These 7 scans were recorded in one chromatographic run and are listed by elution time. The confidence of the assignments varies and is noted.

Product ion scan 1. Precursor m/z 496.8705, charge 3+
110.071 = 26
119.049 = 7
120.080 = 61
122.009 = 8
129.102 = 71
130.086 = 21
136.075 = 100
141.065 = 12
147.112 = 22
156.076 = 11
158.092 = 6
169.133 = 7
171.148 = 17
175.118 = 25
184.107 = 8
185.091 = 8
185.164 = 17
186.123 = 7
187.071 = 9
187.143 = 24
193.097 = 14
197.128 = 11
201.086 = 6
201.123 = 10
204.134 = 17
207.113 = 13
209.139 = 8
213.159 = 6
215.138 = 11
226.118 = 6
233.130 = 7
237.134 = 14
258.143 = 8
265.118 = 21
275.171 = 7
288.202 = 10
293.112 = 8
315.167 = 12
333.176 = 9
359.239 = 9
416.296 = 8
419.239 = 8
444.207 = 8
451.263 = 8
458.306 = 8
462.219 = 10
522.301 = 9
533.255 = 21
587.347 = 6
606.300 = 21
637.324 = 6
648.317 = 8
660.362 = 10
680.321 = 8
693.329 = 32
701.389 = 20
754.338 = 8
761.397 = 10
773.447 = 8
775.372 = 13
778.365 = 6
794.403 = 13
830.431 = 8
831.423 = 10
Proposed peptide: ADDKETC[+45.9877]FAEEGK (prob. 0.90)
From protein: Albumin (ALB, P02768)
Fragment matches:
110.071 = 26 <?>
119.049 = 7 <?>
120.080 = 61 <F immonium>
122.009 = 8 <?>
129.102 = 71 <y1-H2O>
130.086 = 21 <y1-NH3>
136.075 = 100 <?>
141.065 = 12 <?>
147.112 = 22 <y1>
156.076 = 11 <?>
158.092 = 6 <?>
169.133 = 7 <?>
171.148 = 17 <?>
175.118 = 25 <?>
184.107 = 8 <?>
185.091 = 8 <?>
185.164 = 17 <?>
186.123 = 7 <y2-H2O>
187.071 = 9 <b2>
187.143 = 24 <?>
193.097 = 14 <?>
197.128 = 11 <?>
201.086 = 6 <?>
201.123 = 10 <?>
204.134 = 17 <y2>
207.113 = 13 <?>
209.139 = 8 <?>
213.159 = 6 <?>
215.138 = 11 <?>
226.118 = 6 <?>
233.130 = 7 <?>
237.134 = 14 <?>
258.143 = 8 <?>
265.118 = 21 <?>
275.171 = 7 <?>
288.202 = 10 <?>
293.112 = 8 <?>
315.167 = 12 <y3-H2O>
333.176 = 9 <y3>
359.239 = 9 <?>
416.296 = 8 <?>
419.239 = 8 <?>
444.207 = 8 <y4-H2O>
451.263 = 8 <?>
458.306 = 8 <?>
462.219 = 10 <y4>
522.301 = 9 <?>
533.255 = 21 <y5>
587.347 = 6 <?>
606.300 = 21 <?>
637.324 = 6 <?>
648.317 = 8 <?>
660.362 = 10 <?>
680.321 = 8 <y6>
693.329 = 32 <?>
701.389 = 20 <?>
754.338 = 8 <?>
761.397 = 10 <?>
773.447 = 8 <?>
775.372 = 13 <?>
778.365 = 6 <?>
794.403 = 13 <?>
830.431 = 8 <?>
831.423 = 10 <?>

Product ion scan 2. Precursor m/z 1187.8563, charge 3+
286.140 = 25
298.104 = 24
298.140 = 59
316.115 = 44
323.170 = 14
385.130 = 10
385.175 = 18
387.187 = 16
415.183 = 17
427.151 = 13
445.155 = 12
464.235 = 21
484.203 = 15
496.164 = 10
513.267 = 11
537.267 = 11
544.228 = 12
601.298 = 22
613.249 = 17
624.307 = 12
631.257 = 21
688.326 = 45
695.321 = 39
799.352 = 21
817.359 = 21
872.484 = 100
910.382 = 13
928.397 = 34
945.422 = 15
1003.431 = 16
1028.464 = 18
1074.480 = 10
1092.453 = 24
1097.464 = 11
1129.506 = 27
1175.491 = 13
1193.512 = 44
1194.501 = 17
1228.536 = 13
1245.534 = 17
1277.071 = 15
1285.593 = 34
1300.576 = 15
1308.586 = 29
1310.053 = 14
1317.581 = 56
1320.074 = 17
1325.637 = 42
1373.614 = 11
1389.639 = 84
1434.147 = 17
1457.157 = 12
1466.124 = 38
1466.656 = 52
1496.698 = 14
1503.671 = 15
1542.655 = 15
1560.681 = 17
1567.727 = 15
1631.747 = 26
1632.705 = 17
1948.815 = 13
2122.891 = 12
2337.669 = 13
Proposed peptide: VEGEESPAEPAATATSSNSDAGNPVTM[+15.9949]QESHTESK (prob. 0.99)
PTMs: oxidation on M27
Formula: C142H225N41O64S
Precursor mass error: +3.9 ppm
From protein: Protein phosphatase 1B (PPM1B, A0A8C0N3R5)
Fragment matches:
286.140 = 25 <b3>
298.104 = 24 <int(EGE-H2O)>
298.140 = 59 <int(PAE)>
316.115 = 44 <int(EGE)>
323.170 = 14 <?>
385.130 = 10 <?>
385.175 = 18 <?>
387.187 = 16 <a4>
415.183 = 17 <b4>
427.151 = 13 <?>
445.155 = 12 <int(EGEE)>
464.235 = 21 <y4>
484.203 = 15 <?>
496.164 = 10 <?>
513.267 = 11 <int(PAATAT)>
537.267 = 11 <int(PAEPAA)>
544.228 = 12 <b5>
601.298 = 22 <y5>
613.249 = 17 <b6-H2O>
624.307 = 12 <?>
631.257 = 21 <b6>
688.326 = 45 <y6>
695.321 = 39 <y12^2>
799.352 = 21 <b8>
817.359 = 21 <y7>
872.484 = 100 <?>
910.382 = 13 <b9-H2O>
928.397 = 34 <b9>
945.422 = 15 <y8>
1003.431 = 16 <?>
1028.464 = 18 <y9-CH4SO>
1074.480 = 10 <?>
1092.453 = 24 <y9>
1097.464 = 11 <?>
1129.506 = 27 <y10-CH4SO>
1175.491 = 13 <y10-H2O>
1193.512 = 44 <y10>
1194.501 = 17 <?>
1228.536 = 13 <?>
1245.534 = 17 <?>
1277.071 = 15 <?>
1285.593 = 34 <?>
1300.576 = 15 <?>
1308.586 = 29 <y26-H2O^2>
1310.053 = 14 <?>
1317.581 = 56 <y26^2>
1320.074 = 17 <?>
1325.637 = 42 <y12-CH4SO>
1373.614 = 11 <y27-NH3^2>
1389.639 = 84 <y12>
1434.147 = 17 <y29-CH4SO^2>
1457.157 = 12 <y29-H2O^2>
1466.124 = 38 <y29^2>
1466.656 = 52 <?>
1496.698 = 14 <y14-CH4SO>
1503.671 = 15 <y13>
1542.655 = 15 <y14-H2O>
1560.681 = 17 <y14>
1567.727 = 15 <y15-CH4SO>
1631.747 = 26 <y15>
1632.705 = 17 <?>
1948.815 = 13 <?>
2122.891 = 12 <?>
2337.669 = 13 <?>

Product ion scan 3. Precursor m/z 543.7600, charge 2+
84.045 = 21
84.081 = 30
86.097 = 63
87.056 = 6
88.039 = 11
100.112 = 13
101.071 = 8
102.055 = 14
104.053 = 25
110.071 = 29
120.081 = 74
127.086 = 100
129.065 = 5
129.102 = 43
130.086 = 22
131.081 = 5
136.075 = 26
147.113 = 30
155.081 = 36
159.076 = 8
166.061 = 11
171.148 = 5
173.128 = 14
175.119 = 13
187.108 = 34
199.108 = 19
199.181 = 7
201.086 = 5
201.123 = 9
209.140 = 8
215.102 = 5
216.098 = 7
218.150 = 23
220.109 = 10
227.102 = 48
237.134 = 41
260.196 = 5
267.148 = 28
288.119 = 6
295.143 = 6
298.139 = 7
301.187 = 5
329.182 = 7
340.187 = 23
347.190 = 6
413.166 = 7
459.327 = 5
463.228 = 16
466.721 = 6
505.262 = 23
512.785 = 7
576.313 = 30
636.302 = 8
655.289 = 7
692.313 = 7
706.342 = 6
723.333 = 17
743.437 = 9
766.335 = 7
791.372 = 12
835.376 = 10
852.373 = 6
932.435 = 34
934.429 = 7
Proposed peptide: GPPEADELMK (prob. 0.90)
PTMs: none
Formula: C46H75N11O17S
Precursor mass error: -0.8 ppm
Fragment matches:
84.045 = 21 <E-H2O immonium>
84.081 = 30 <K-NH3 immonium>
86.097 = 63 <L/I immonium>
87.056 = 6 <?>
88.039 = 11 <D immonium>
100.112 = 13 <?>
101.071 = 8 <?>
102.055 = 14 <E immonium>
104.053 = 25 <M immonium>
110.071 = 29 <?>
120.081 = 74 <?>
127.086 = 100 <a2>
129.065 = 5 <?>
129.102 = 43 <y1-H2O>
130.086 = 22 <y1-NH3>
131.081 = 5 <?>
136.075 = 26 <?>
147.113 = 30 <y1>
155.081 = 36 <b2>
159.076 = 8 <?>
166.061 = 11 <?>
171.148 = 5 <?>
173.128 = 14 <?>
175.119 = 13 <?>
187.108 = 34 <?>
199.108 = 19 <?>
199.181 = 7 <?>
201.086 = 5 <?>
201.123 = 9 <?>
209.140 = 8 <?>
215.102 = 5 <?>
216.098 = 7 <?>
218.150 = 23 <?>
220.109 = 10 <?>
227.102 = 48 <?>
237.134 = 41 <?>
260.196 = 5 <?>
267.148 = 28 <?>
288.119 = 6 <?>
295.143 = 6 <?>
298.139 = 7 <int(PEA)>
301.187 = 5 <?>
329.182 = 7 <?>
340.187 = 23 <?>
347.190 = 6 <?>
413.166 = 7 <int(PEAD)>
459.327 = 5 <?>
463.228 = 16 <?>
466.721 = 6 <y8^2>
505.262 = 23 <?>
512.785 = 7 <?>
576.313 = 30 <?>
636.302 = 8 <?>
655.289 = 7 <int(PEADEL)>
692.313 = 7 <?>
706.342 = 6 <y6>
723.333 = 17 <?>
743.437 = 9 <?>
766.335 = 7 <?>
791.372 = 12 <?>
835.376 = 10 <y7>
852.373 = 6 <?>
932.435 = 34 <y8>
934.429 = 7 <?>

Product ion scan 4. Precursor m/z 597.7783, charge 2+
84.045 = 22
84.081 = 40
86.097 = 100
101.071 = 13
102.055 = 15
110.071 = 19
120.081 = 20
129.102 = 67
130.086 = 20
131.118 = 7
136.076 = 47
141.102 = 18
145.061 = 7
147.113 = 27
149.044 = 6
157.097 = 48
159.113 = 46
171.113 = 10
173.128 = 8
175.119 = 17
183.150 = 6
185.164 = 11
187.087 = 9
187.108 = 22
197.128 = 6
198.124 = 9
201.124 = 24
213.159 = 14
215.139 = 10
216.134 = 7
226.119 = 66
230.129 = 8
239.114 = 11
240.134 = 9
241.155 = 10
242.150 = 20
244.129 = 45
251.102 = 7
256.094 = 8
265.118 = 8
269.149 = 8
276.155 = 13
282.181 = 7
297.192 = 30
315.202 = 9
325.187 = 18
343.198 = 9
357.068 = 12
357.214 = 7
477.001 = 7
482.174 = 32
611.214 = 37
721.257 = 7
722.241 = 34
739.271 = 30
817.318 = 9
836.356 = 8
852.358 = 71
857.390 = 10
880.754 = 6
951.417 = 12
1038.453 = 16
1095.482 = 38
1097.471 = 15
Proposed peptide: VGSVLQEGC[+45.9877]EK (prob. 0.90)
Fragment matches:
84.045 = 22 <E-H2O immonium>
84.081 = 40 <K-NH3 immonium>
86.097 = 100 <L/I immonium>
101.071 = 13 <Q immonium>
102.055 = 15 <E immonium>
110.071 = 19 <?>
120.081 = 20 <?>
129.102 = 67 <a2>
130.086 = 20 <y1-NH3>
131.118 = 7 <?>
136.076 = 47 <?>
141.102 = 18 <?>
145.061 = 7 <int(GS)>
147.113 = 27 <y1>
149.044 = 6 <?>
157.097 = 48 <b2>
159.113 = 46 <int(SV-CO)>
171.113 = 10 <?>
173.128 = 8 <?>
175.119 = 17 <?>
183.150 = 6 <?>
185.164 = 11 <int(VL-CO)>
187.087 = 9 <?>
187.108 = 22 <int(SV)>
197.128 = 6 <?>
198.124 = 9 <?>
201.124 = 24 <?>
213.159 = 14 <int(VL)>
215.139 = 10 <?>
216.134 = 7 <a3>
226.119 = 66 <b3-H2O>
230.129 = 8 <?>
239.114 = 11 <?>
240.134 = 9 <?>
241.155 = 10 <?>
242.150 = 20 <int(LQ)>
244.129 = 45 <b3>
251.102 = 7 <?>
256.094 = 8 <?>
265.118 = 8 <?>
269.149 = 8 <?>
276.155 = 13 <y2>
282.181 = 7 <?>
297.192 = 30 <?>
315.202 = 9 <a4>
325.187 = 18 <b4-H2O>
343.198 = 9 <b4>
357.068 = 12 <?>
357.214 = 7 <int(GSVL)>
477.001 = 7 <?>
482.174 = 32 <y4>
611.214 = 37 <y5>
721.257 = 7 <y6-H2O>
722.241 = 34 <y6-NH3>
739.271 = 30 <y6>
817.318 = 9 <?>
836.356 = 8 <?>
852.358 = 71 <y7>
857.390 = 10 <?>
880.754 = 6 <?>
951.417 = 12 <?>
1038.453 = 16 <y9>
1095.482 = 38 <y10>
1097.471 = 15 <?>

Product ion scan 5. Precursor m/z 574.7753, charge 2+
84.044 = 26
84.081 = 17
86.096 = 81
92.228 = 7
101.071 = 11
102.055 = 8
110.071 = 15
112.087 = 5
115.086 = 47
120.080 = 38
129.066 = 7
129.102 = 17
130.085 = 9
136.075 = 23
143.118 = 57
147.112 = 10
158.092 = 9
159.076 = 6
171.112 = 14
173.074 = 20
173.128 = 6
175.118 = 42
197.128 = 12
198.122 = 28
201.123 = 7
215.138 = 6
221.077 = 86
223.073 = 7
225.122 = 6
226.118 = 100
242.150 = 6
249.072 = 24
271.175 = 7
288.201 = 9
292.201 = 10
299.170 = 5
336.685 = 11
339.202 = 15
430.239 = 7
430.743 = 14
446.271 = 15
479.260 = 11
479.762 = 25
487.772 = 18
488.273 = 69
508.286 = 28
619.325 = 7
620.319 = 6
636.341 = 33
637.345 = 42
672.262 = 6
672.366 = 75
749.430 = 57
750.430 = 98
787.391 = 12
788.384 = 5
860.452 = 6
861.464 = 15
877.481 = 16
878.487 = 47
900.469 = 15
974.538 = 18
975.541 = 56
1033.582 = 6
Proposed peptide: C[+45.9877]VLDPETGLR (prob. 0.90)
From protein: Plectin (PLEC, A0A8I3N0L9)
Fragment matches:
84.044 = 26 <E-H2O immonium>
84.081 = 17 <?>
86.096 = 81 <L/I immonium>
92.228 = 7 <?>
101.071 = 11 <?>
102.055 = 8 <E immonium>
110.071 = 15 <?>
112.087 = 5 <R-NH3 immonium>
115.086 = 47 <?>
120.080 = 38 <?>
129.066 = 7 <?>
129.102 = 17 <?>
130.085 = 9 <?>
136.075 = 23 <?>
143.118 = 57 <?>
147.112 = 10 <?>
158.092 = 9 <y1-NH3>
159.076 = 6 <?>
171.112 = 14 <?>
173.074 = 20 <?>
173.128 = 6 <?>
175.118 = 42 <y1>
197.128 = 12 <?>
198.122 = 28 <?>
201.123 = 7 <?>
215.138 = 6 <?>
221.077 = 86 <a2>
223.073 = 7 <?>
225.122 = 6 <?>
226.118 = 100 <?>
242.150 = 6 <?>
249.072 = 24 <b2>
271.175 = 7 <y2-NH3>
288.201 = 9 <y2>
292.201 = 10 <?>
299.170 = 5 <?>
336.685 = 11 <y6^2>
339.202 = 15 <?>
430.239 = 7 <?>
430.743 = 14 <?>
446.271 = 15 <y4>
479.260 = 11 <?>
479.762 = 25 <?>
487.772 = 18 <?>
488.273 = 69 <?>
508.286 = 28 <?>
619.325 = 7 <?>
620.319 = 6 <?>
636.341 = 33 <?>
637.345 = 42 <?>
672.262 = 6 <?>
672.366 = 75 <y6>
749.430 = 57 <?>
750.430 = 98 <?>
787.391 = 12 <y7>
788.384 = 5 <?>
860.452 = 6 <?>
861.464 = 15 <?>
877.481 = 16 <?>
878.487 = 47 <?>
900.469 = 15 <y8>
974.538 = 18 <?>
975.541 = 56 <?>
1033.582 = 6 <?>

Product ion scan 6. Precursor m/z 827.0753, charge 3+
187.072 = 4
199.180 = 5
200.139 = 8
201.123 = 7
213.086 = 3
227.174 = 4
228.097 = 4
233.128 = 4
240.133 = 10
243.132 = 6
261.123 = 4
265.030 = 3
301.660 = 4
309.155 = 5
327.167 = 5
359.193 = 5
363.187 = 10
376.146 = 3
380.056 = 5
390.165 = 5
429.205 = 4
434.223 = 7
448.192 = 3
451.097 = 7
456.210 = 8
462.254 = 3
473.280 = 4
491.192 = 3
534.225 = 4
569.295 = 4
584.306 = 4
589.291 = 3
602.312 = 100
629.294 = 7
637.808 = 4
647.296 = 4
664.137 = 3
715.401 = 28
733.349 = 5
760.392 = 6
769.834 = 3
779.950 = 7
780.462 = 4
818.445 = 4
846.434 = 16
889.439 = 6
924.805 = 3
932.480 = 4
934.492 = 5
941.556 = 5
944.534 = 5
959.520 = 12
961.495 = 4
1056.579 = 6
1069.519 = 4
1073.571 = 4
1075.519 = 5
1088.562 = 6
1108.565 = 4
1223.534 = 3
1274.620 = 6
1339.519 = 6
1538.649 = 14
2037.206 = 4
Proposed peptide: AKPYEGSILEADC[+45.9877]DILIPAASEK (prob. 0.90)
Fragment matches:
187.072 = 4 <int(EG)>
199.180 = 5 <int(IL-CO)>
200.139 = 8 <b2>
201.123 = 7 <int(SI)>
213.086 = 3 <?>
227.174 = 4 <int(IL)>
228.097 = 4 <?>
233.128 = 4 <int(PY-CO)>
240.133 = 10 <int(PAA)>
243.132 = 6 <int(LE)>
261.123 = 4 <int(PY)>
265.030 = 3 <int(DC[+45.9877])>
301.660 = 4 <y6^2>
309.155 = 5 <?>
327.167 = 5 <int(PAAS)>
359.193 = 5 <?>
363.187 = 10 <y3>
376.146 = 3 <?>
380.056 = 5 <int(DC[+45.9877]D)>
390.165 = 5 <int(PYE)>
429.205 = 4 <?>
434.223 = 7 <y4>
448.192 = 3 <?>
451.097 = 7 <int(ADC[+45.9877]D)>
456.210 = 8 <int(PAASE)>
462.254 = 3 <?>
473.280 = 4 <?>
491.192 = 3 <?>
534.225 = 4 <?>
569.295 = 4 <?>
584.306 = 4 <y6-H2O>
589.291 = 3 <b5>
602.312 = 100 <y6>
629.294 = 7 <b6-NH3>
637.808 = 4 <b12^2>
647.296 = 4 <?>
664.137 = 3 <?>
715.401 = 28 <y7>
733.349 = 5 <b7>
760.392 = 6 <?>
769.834 = 3 <b14^2>
779.950 = 7 <?>
780.462 = 4 <?>
818.445 = 4 <?>
846.434 = 16 <b8>
889.439 = 6 <?>
924.805 = 3 <?>
932.480 = 4 <?>
934.492 = 5 <?>
941.556 = 5 <y9>
944.534 = 5 <?>
959.520 = 12 <b9>
961.495 = 4 <?>
1056.579 = 6 <y10>
1069.519 = 4 <?>
1073.571 = 4 <?>
1075.519 = 5 <?>
1088.562 = 6 <b10>
1108.565 = 4 <?>
1223.534 = 3 <?>
1274.620 = 6 <b12>
1339.519 = 6 <?>
1538.649 = 14 <b14>
2037.206 = 4 <?>

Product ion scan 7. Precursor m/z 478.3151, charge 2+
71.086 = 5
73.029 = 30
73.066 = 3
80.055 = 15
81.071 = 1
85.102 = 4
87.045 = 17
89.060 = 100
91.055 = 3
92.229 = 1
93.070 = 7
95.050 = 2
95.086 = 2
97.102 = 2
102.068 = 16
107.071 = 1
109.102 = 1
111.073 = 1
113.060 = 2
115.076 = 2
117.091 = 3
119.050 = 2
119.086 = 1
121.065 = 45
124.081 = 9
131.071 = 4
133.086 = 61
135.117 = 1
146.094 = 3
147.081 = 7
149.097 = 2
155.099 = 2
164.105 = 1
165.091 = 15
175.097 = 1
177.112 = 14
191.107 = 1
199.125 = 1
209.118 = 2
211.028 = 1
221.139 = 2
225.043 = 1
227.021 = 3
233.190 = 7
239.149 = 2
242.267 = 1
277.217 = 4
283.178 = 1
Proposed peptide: unassigned

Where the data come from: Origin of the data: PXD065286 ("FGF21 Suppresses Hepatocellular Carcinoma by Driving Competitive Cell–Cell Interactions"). Species sampled: Canis lupus familiaris. Sample conditions: strain: MDCK; material: cells; genotype: FLAG-tagged ASK1 stable expression with tetracycline-inducible Scrib shRNA; extract: biotin switch, anti-FLAG immunoprecipitation of ASK1, trypsin digest. Peptides were generated by digestion with trypsin. For these measurements the instrument was Q Exactive.